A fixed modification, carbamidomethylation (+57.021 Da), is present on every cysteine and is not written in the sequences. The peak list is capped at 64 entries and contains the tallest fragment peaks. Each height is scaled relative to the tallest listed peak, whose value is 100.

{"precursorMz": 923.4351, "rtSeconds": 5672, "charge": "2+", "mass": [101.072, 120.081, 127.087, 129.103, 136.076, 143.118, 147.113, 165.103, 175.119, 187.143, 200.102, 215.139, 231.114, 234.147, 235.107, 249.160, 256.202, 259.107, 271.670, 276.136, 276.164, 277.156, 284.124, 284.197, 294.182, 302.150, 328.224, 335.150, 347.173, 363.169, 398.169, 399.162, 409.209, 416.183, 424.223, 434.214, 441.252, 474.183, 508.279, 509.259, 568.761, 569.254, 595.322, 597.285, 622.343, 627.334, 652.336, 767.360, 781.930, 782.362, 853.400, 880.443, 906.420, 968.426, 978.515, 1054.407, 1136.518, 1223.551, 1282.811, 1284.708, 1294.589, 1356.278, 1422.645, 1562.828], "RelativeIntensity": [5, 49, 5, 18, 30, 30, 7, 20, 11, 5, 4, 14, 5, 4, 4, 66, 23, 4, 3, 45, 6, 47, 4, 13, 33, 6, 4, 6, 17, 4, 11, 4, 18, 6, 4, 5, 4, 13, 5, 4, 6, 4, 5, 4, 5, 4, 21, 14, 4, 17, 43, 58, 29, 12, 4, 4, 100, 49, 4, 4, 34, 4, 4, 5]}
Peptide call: YIFQASPADAGQYVCR - 0.99
Modified residues: only the fixed ones; Molecular formula: C82H120N22O25S; Theoretical neutral mass: 1844.8516 Da; Mass error: +2.2 ppm; Organism: Homo sapiens; Observed mass: 1844.856 Da
Fragment assignments: imm Q = 101.07, imm F = 120.08, imm Y = 136.08, y1 = 175.12, int QA = 200.10, a2 = 249.16, int FQ = 276.14, b2 = 277.16, int PAD = 284.12, y2 = 335.15, int FQA = 347.17, b3 = 424.22, y10++ = 568.76, y4 = 597.29, y6 = 782.36, y7 = 853.40, y8 = 968.43, y10 = 1136.52, y11 = 1223.55, y12 = 1294.59, y13 = 1422.65

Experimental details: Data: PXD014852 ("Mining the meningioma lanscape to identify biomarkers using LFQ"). Organism of origin: Homo sapiens. Label-free global proteomics of surgically resected meningioma tissue and non-tumor controls (dura and arachnoid mater) from individual patients, analysed by WHO grade and radiological parameters to find prognostic markers. This deposit contains a single run from a meningioma tissue sample. Proteins were subjected to digestion with trypsin. Mass spectrometer Q Exactive, fragmentation HCD.